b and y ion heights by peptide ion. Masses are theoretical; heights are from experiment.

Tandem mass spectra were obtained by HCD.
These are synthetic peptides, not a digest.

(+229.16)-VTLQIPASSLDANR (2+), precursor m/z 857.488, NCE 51
(175.119 80) <y1>
(289.162 8) <y2>
(329.239 100) <b1>
(360.199 53) <y3>
(430.286 92) <b2>
(475.226 3) <y4>
(543.370 35) <b3>
(588.310 1) <y5>
(671.429 29) <b4>
(675.342 1) <y6>
(784.513 4) <b5>
(930.464 2) <y9>

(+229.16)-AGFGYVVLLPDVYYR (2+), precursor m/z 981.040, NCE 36
(175.119 33) <y1>
(301.207 29) <b1>
(338.182 7) <y2>
(358.229 26) <b2>
(501.246 8) <y3>
(505.297 21) <b3>
(562.319 25) <b4>
(600.314 100) <y4>
(715.341 3) <y5>
(725.382 43) <b5>
(812.394 22) <y6>
(824.450 44) <b6>
(923.519 41) <b7>
(925.478 10) <y7>
(1036.603 29) <b8>
(1038.562 11) <y8>
(1137.630 12) <y9>
(1149.687 14) <b9>
(1236.699 8) <y10>
(1361.767 3) <b11>
(1399.762 3) <y11>
(1456.783 5) <y12>
(1603.852 1) <y13>
(1660.873 2) <y14>

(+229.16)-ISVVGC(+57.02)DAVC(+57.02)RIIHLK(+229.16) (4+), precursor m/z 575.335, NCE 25
(245.184 3) <y2^2>
(313.713 52) <y3^2>
(370.255 3) <y4^2>
(376.276 54) <y1>
(430.286 7) <b2>
(446.946 56) <y9^3>
(485.289 14) <y10^3>
(489.360 81) <y2>
(504.848 6) <y6^2>
(529.355 76) <b3>
(538.632 16) <y11^3>
(557.639 45) <y12^3>
(584.863 49) <y7^2>
(590.662 11) <y13^3>
(603.994 90) <b14^3>
(626.419 41) <y3>
(628.423 67) <b4>
(634.397 55) <y8^2>
(641.688 23) <b15^3>
(652.696 4) <y15^3>
(669.916 43) <y9^2>
(685.445 35) <b5>
(723.873 10) <b11^2>
(727.429 70) <y10^2>
(780.415 41) <b12^2>
(807.445 24) <y11^2>
(835.955 62) <y12^2>
(836.957 100) <b13^2>
(845.475 5) <b6>
(885.489 4) <y13^2>
(905.487 6) <b14^2>
(960.502 24) <b7>
(1031.539 11) <b8>

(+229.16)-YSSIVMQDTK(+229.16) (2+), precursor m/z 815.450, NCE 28
(376.276 23) <y1>
(393.234 34) <b1>
(477.323 100) <y2>
(480.266 17) <b2>
(567.298 24) <b3>
(592.350 17) <y3>
(680.382 36) <b4>
(720.409 18) <y4>
(779.450 36) <b5>
(851.449 31) <y5>
(910.491 13) <b6>
(950.518 22) <y6>
(1038.549 8) <b7>
(1063.602 4) <y7>
(1150.634 7) <y8>
(1153.576 29) <b8>
(1237.666 12) <y9>
(1254.624 3) <b9>

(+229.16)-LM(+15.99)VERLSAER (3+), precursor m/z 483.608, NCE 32
(175.119 100) <y1>
(343.254 12) <b1>
(366.212 38) <y6^2>
(375.199 12) <y3>
(490.290 25) <b2>
(575.315 38) <y5>
(589.358 12) <b3>
(637.852 38) <b9^2>

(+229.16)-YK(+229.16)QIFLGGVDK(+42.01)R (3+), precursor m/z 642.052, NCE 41
(175.119 19) <y1>
(345.224 100) <y2>
(375.749 10) <b2^2>
(393.234 7) <b1>
(439.779 31) <b3^2>
(460.251 2) <y3>
(496.321 20) <b4^2>
(569.855 16) <b5^2>
(616.341 2) <y5>
(626.397 4) <b6^2>
(654.908 6) <b7^2>
(673.363 11) <y6>
(683.418 7) <b8^2>
(750.491 2) <b2>
(766.462 2) <y11^2>
(786.447 7) <y7>
(790.466 3) <b10^2>
(878.550 4) <b3>
(933.515 7) <y8>
(991.634 2) <b4>
(1046.599 2) <y9>
(1138.703 1) <b5>
(1174.658 2) <y10>

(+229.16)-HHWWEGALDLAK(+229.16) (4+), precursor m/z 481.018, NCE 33
(224.160 6) <y2^2>
(252.648 1) <b2^2>
(280.702 2) <y3^2>
(345.687 12) <b3^2>
(367.229 8) <b1>
(376.276 99) <y1>
(438.727 18) <b4^2>
(447.313 100) <y2>
(503.248 25) <b5^2>
(504.288 21) <b2>
(531.759 44) <b6^2>
(560.397 12) <y3>
(567.278 66) <b7^2>
(623.820 8) <b8^2>
(675.424 5) <y4>
(681.333 68) <b9^2>
(690.367 18) <b3>
(737.875 1) <b10^2>
(876.447 6) <b4>
(1005.489 3) <b5>

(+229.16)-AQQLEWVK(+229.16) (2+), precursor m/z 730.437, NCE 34
(301.207 55) <b1>
(376.276 100) <y1>
(429.266 40) <b2>
(475.344 34) <y2>
(557.324 35) <b3>
(661.423 31) <y3>
(670.409 21) <b4>
(790.466 17) <y4>
(799.451 33) <b5>
(903.550 10) <y5>
(985.530 14) <b6>
(1031.609 5) <y6>
(1084.599 10) <b7>
(1159.667 5) <y7>

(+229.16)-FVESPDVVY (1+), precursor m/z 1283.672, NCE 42
(377.239 100) <b1>
(476.307 44) <b2>
(605.350 50) <b3>
(692.382 14) <b4>
(904.461 25) <b6>